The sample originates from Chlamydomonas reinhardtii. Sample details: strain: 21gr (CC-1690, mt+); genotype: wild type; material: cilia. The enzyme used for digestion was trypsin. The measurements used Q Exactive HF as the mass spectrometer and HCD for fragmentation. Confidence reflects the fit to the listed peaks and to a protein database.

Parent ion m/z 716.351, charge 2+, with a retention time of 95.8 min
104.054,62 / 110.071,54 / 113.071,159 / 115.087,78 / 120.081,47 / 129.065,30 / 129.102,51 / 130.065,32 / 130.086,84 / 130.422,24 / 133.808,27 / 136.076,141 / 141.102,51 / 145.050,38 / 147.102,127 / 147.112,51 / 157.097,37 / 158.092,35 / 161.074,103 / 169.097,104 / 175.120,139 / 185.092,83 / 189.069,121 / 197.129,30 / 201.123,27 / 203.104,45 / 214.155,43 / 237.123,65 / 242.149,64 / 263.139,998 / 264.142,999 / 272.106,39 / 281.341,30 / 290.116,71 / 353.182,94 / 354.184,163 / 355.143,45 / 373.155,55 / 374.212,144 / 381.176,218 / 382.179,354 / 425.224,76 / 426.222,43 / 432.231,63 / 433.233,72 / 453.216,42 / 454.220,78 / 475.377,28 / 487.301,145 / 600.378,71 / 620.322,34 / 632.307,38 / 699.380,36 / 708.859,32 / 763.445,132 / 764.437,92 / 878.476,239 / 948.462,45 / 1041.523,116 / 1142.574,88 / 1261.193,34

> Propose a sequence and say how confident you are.
GMTTYDYIIAQR, near certain, 99%

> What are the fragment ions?
y7	878.476
y4	487.301
y3	374.212
imm. Y	136.076
y1	175.120
y6	763.445
b2	189.069
y8	1041.523
a2	161.074
y9	1142.574
b3	290.116
y5	600.378
imm. M	104.054
b4-H2O	373.155
b3-H2O	272.106
y1-NH3	158.092

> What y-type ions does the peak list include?
y1, y3, y4, y5, y6, y7, y8 and y9.

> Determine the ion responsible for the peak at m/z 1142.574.
m/z 1142.574 is assigned as y9, that is, the last 9 residues (TYDYIIAQR), charge 1+.

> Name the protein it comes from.
S-acyltransferase (CHLRE_10g429600v5, A0A2K3D9R9), residues 207 to 218.